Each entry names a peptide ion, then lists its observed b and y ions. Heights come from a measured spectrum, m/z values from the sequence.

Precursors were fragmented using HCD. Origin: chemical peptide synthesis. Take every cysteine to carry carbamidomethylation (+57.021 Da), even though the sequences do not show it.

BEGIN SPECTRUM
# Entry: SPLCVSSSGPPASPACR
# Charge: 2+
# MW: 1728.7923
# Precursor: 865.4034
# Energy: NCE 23
175.119;0.097 <y1>
185.092;0.043 <b2>
298.176;0.073 <b3>
335.150;0.059 <y2>
458.207;0.218 <b4>
503.239;0.540 <y4>
557.275;0.455 <b5>
590.271;0.356 <y5>
644.307;0.196 <b6>
661.309;0.020 <y6>
716.819;0.151 <y14²⁺>
731.339;0.124 <b7>
758.361;0.102 <y7>
773.361;0.139 <y15²⁺>
818.371;0.238 <b8>
821.887;0.077 <y16²⁺>
855.414;1.000 <y8>
875.393;0.501 <b9>
912.436;0.673 <y9>
972.445;0.022 <b10>
999.468;0.312 <y10>
1086.500;0.271 <y11>
1140.535;0.189 <b12>
1173.532;0.653 <y12>
1227.567;0.275 <b13>
1272.600;0.202 <y13>
1432.631;0.083 <y14>
1545.715;0.017 <y15>
1555.688;0.020 <b16>
END SPECTRUM

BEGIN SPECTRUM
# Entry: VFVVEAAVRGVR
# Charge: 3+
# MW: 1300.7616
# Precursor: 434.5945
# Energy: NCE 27
175.119;0.021 <y1>
247.144;0.131 <b2>
329.211;0.003 <y6²⁺>
331.209;0.008 <y3>
346.213;0.016 <b3>
364.730;0.051 <y7²⁺>
429.251;0.085 <y8²⁺>
478.785;0.360 <y9²⁺>
528.320;1.000 <y10²⁺>
601.854;0.326 <y11²⁺>
857.495;0.003 <y8>
1028.589;0.003 <b10>
END SPECTRUM

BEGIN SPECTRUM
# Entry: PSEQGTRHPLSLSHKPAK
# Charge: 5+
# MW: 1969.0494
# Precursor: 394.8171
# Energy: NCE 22
147.113;0.095 <y1>
185.092;0.057 <b2>
218.150;0.054 <y2>
222.152;0.088 <y4²⁺>
290.682;0.043 <y5²⁺>
298.479;0.109 <b8³⁺>
315.203;0.486 <y3>
359.885;1.000 <y10³⁺>
368.525;0.093 <b10³⁺>
434.256;0.310 <y8²⁺>
443.298;0.113 <y4>
447.215;0.741 <b8²⁺>
464.241;0.054 <b13³⁺>
490.798;0.086 <y9²⁺>
491.288;0.107 <y13³⁺>
539.324;0.124 <y10²⁺>
552.981;0.102 <y15³⁺>
695.857;0.057 <b13²⁺>
756.363;0.079 <b7>
END SPECTRUM

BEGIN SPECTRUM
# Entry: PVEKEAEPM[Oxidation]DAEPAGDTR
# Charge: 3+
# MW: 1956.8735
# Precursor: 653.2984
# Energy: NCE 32
175.119;0.031 <y1>
197.128;0.171 <b2>
276.167;0.499 <y2>
308.656;0.168 <y6²⁺>
326.171;0.144 <b3>
440.724;0.136 <b8²⁺>
448.215;0.088 <y4>
454.266;0.036 <b4>
514.242;0.106 <b9²⁺>
519.252;0.075 <y5>
571.755;0.048 <b10²⁺>
588.253;0.379 <y11²⁺>
607.274;0.044 <b11²⁺>
616.305;1.000 <y6>
654.346;0.099 <b6>
745.348;0.243 <y7>
783.388;0.368 <b7>
816.385;0.228 <y8>
881.383;0.087 <y16²⁺>
931.412;0.367 <y9>
1027.476;0.037 <b9>
1175.500;0.053 <y11>
END SPECTRUM

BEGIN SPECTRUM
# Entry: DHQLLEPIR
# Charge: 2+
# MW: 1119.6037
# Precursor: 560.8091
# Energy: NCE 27
175.119;0.102 <y1>
253.093;1.000 <b2>
288.203;0.008 <y2>
381.152;0.470 <b3>
385.256;0.288 <y3>
434.766;0.014 <y7²⁺>
494.236;0.248 <b4>
503.296;0.355 <y8²⁺>
514.298;0.264 <y4>
607.320;0.130 <b5>
627.382;0.421 <y5>
736.362;0.128 <b6>
740.466;0.609 <y6>
868.525;0.763 <y7>
946.499;0.018 <b8>
END SPECTRUM

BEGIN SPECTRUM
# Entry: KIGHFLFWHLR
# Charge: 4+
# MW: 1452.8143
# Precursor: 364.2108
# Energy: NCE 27
175.119;0.404 <y1>
213.135;0.260 <y3²⁺>
218.637;0.061 <b4²⁺>
288.203;0.779 <y2>
306.174;0.246 <y4²⁺>
340.192;0.067 <y7³⁺>
379.708;0.364 <y5²⁺>
385.879;0.468 <y8³⁺>
404.886;0.497 <y9³⁺>
425.262;1.000 <y3>
427.241;0.027 <b10³⁺>
436.250;0.390 <y6²⁺>
442.580;0.493 <y10³⁺>
509.785;0.230 <y7²⁺>
578.314;0.086 <y8²⁺>
606.825;0.207 <y9²⁺>
611.341;0.729 <y4>
758.410;0.535 <y5>
871.494;0.144 <y6>
1018.562;0.123 <y7>
END SPECTRUM

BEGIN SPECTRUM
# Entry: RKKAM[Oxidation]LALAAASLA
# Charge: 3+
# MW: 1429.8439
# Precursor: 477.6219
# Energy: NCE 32
203.139;0.239 <y2>
285.203;0.011 <b2>
290.171;0.009 <y3>
372.731;0.016 <b6²⁺>
408.250;0.118 <b7²⁺>
464.792;0.249 <b8²⁺>
484.335;0.010 <b4>
500.310;0.857 <b9²⁺>
535.829;1.000 <b10²⁺>
571.347;0.646 <b11²⁺>
614.863;0.402 <b12²⁺>
631.371;0.014 <b5>
671.405;0.022 <b13²⁺>
744.455;0.019 <b6>
815.492;0.053 <b7>
928.576;0.040 <b8>
999.613;0.030 <b9>
1070.650;0.014 <b10>
END SPECTRUM

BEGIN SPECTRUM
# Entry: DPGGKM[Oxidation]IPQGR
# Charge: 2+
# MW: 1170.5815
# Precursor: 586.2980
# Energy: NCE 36
175.119;0.109 <y1>
213.087;0.065 <b2>
232.140;0.061 <y2>
270.108;0.026 <b3>
327.130;0.041 <b4>
360.199;0.022 <y3>
423.237;0.086 <y7²⁺>
451.747;0.056 <y8²⁺>
455.225;0.086 <b5>
457.252;0.798 <y4>
480.258;0.154 <y9²⁺>
528.785;1.000 <y10²⁺>
570.336;0.287 <y5>
715.344;0.017 <b7>
717.371;0.245 <y6>
845.466;0.022 <y7>
902.488;0.047 <y8>
959.509;0.126 <y9>
END SPECTRUM

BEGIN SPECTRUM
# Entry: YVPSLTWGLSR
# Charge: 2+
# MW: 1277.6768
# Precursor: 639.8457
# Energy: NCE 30
175.119;0.013 <y1>
262.151;0.018 <y2>
263.139;0.100 <b2>
360.192;0.002 <b3>
360.195;0.002 <y6²⁺>
375.235;0.010 <y3>
416.737;0.004 <y7²⁺>
432.257;0.104 <y4>
447.224;0.001 <b4>
460.253;0.001 <y8²⁺>
508.780;1.000 <y9²⁺>
558.314;0.017 <y10²⁺>
560.308;0.002 <b5>
618.336;0.144 <y5>
719.383;0.212 <y6>
832.468;0.140 <y7>
919.500;0.169 <y8>
1016.552;0.521 <y9>
1017.540;0.159 <b9>
END SPECTRUM

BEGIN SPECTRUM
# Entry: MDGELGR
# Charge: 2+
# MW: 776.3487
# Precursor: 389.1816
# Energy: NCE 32
175.119;0.150 <y1>
232.140;0.113 <y2>
247.075;0.143 <b2>
304.096;0.051 <b3>
345.224;0.364 <y3>
474.267;0.055 <y4>
531.289;1.000 <y5>
646.315;0.928 <y6>
END SPECTRUM

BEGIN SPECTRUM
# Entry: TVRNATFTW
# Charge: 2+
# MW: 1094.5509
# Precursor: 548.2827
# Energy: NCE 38
201.123;0.065 <b2>
205.097;1.000 <y1>
271.656;0.009 <b5²⁺>
306.145;0.627 <y2>
322.180;0.033 <b6²⁺>
357.224;0.172 <b3>
395.714;0.010 <b7²⁺>
446.238;0.019 <b8²⁺>
471.267;0.115 <b4>
542.305;0.183 <b5>
643.352;0.654 <b6>
790.421;0.648 <b7>
891.468;0.345 <b8>
895.442;0.092 <y7>
END SPECTRUM

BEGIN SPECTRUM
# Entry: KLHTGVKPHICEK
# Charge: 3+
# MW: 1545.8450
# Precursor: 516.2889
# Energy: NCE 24
147.113;0.136 <y1>
242.186;0.105 <b2>
379.245;0.130 <b3>
382.742;0.230 <b7²⁺>
392.195;0.586 <y6²⁺>
431.269;0.135 <b8²⁺>
499.798;0.162 <b9²⁺>
584.811;0.506 <y10²⁺>
636.383;0.204 <b6>
653.340;1.000 <y11²⁺>
700.877;0.221 <b12²⁺>
709.882;0.730 <y12²⁺>
764.478;0.216 <b7>
783.382;0.276 <y6>
END SPECTRUM

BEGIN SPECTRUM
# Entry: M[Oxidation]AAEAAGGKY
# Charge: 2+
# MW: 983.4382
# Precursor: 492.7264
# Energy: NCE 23
182.081;0.239 <y1>
219.080;0.859 <b2>
290.117;0.371 <b3>
310.176;0.051 <y2>
367.198;0.086 <y3>
383.690;0.027 <y8²⁺>
402.189;0.200 <b9²⁺>
419.159;0.252 <b4>
424.219;0.428 <y4>
490.197;0.174 <b5>
495.256;0.445 <y5>
561.234;0.180 <b6>
566.293;0.476 <y6>
618.255;0.063 <b7>
675.277;0.155 <b8>
695.336;0.720 <y7>
766.373;1.000 <y8>
803.372;0.124 <b9>
837.410;0.203 <y9>
END SPECTRUM

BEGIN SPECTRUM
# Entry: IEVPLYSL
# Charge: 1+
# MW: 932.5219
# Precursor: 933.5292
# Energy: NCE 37
132.102;0.039 <y1>
219.134;0.347 <y2>
243.134;1.000 <b2>
342.202;0.104 <b3>
382.197;0.152 <y3>
439.255;0.078 <b4>
495.281;0.011 <y4>
592.334;0.121 <y5>
691.403;0.007 <y6>
END SPECTRUM